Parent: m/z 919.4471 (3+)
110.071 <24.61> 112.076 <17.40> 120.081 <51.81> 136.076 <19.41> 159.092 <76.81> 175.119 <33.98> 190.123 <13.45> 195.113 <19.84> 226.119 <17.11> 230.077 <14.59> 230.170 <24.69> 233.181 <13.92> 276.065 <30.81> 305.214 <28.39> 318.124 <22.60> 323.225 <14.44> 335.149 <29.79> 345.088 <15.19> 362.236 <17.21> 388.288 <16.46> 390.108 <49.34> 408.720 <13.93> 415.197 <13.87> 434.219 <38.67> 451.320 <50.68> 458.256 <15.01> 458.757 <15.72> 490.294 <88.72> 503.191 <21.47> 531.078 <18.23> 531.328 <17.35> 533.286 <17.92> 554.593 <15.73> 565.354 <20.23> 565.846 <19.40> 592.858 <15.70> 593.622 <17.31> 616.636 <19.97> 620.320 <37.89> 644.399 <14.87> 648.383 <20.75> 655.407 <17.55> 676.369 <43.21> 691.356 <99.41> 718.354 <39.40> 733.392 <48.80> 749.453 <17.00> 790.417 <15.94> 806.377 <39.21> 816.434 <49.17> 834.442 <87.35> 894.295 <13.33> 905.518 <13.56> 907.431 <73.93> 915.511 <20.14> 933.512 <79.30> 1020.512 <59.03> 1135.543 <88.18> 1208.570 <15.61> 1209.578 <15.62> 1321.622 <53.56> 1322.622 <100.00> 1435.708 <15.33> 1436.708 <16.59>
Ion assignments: [(175.119, "y1"), (335.149, "y2"), (434.219, "y3"), (533.286, "y4"), (620.320, "y5"), (691.356, "y6"), (806.377, "y7"), (907.431, "y8"), (1020.512, "y9"), (1135.543, "y10"), (1321.622, "y11"), (362.236, "b1"), (490.294, "b2"), (676.369, "b3"), (733.392, "b4"), (834.442, "b5"), (933.512, "b6"), (1208.570, "b8"), (1322.622, "b9"), (1435.708, "b10"), (318.124, "y2-17"), (816.434, "b5-18"), (648.383, "a3"), (905.518, "a6"), (230.077, "int DN"), (276.065, "int C[+57.0215]D"), (390.108, "int C[+57.0215]DN"), (415.197, "int LWD"), (503.191, "int C[+57.0215]DNL"), (159.092, "Imm-W"), (305.214, "whole tag"), (1209.578, "b8 M+1"), (1436.708, "b10 M+1")]
Top hit: [+304.2071]-GQWGTVC[+57.0215]DNLWDLTDASVVC[+57.0215]R
Confidence in the match: 90%
Other contenders: none
Error: +6.4 ppm; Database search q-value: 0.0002; Protein match: Galectin-3-binding protein (LGALS3BP, Q08380); Species: Homo sapiens; Observed mass: 2755.319 Da; Order taken from the database: C7-D8

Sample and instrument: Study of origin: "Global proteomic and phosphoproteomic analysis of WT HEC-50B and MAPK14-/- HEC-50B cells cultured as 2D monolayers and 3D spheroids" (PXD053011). Biological source: Homo sapiens. Sample conditions: strain: HEC-50B; material: cells; time: 12 days culture; extract: phosphopeptides (Fe-NTA enrichment); mixed conditions: wild type and MAPK14 knockout, 2D monolayer and 3D spheroid; fraction: 1. The digestion used trypsin. Mass spectrometer: Orbitrap Exploris 480. Fragmentation method: HCD.